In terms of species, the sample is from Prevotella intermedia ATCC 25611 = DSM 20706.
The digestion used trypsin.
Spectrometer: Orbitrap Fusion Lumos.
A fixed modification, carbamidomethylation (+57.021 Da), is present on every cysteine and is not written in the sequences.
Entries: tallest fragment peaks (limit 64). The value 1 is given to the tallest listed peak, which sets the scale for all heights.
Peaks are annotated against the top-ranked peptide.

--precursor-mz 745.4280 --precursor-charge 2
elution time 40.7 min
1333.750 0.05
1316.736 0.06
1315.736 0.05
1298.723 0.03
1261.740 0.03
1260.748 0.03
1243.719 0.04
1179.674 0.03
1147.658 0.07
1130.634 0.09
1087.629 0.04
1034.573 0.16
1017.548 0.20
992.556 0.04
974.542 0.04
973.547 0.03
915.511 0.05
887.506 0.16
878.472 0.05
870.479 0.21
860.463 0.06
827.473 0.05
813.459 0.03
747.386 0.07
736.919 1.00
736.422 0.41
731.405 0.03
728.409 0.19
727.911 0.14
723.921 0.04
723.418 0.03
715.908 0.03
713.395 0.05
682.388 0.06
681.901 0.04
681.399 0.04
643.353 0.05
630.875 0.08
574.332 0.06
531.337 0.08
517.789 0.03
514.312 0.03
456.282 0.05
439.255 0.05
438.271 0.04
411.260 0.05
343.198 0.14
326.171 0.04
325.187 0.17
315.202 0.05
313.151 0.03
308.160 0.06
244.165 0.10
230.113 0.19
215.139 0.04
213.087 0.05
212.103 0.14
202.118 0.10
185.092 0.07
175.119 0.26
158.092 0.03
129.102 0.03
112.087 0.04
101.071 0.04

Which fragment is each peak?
{"a1": 101.071, "Imm-R-NH3": 112.087, "y1-NH3": 158.092, "y1": 175.119, "a2": 202.118, "b2-H2O": 212.103, "b2-NH3": 213.087, "internal-TL": 215.139, "b2": 230.113, "a3": 315.202, "b3-H2O": 325.187, "b3-NH3": 326.171, "b3": 343.198, "b4-H2O": 438.271, "b4-NH3": 439.255, "b4": 456.282, "y4-NH3": 514.312, "y9²⁺": 517.789, "y4": 531.337, "y10²⁺": 574.332, "y11²⁺": 630.875, "y12²⁺": 681.399, "y12²⁺ isotope": 681.901, "parent-H2O²⁺": 736.422, "parent-NH3²⁺": 736.919, "y8-NH3": 870.479, "y8": 887.506, "y9-NH3": 1017.548, "y9": 1034.573, "y10-NH3": 1130.634, "y10": 1147.658, "y11-NH3": 1243.719, "y11": 1260.748, "y11 isotope": 1261.740, "b12": 1315.736, "b12 isotope": 1316.736}

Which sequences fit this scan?
#1 QTLLFGGLESIRR	high, 99%

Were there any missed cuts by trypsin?
1 (after R12).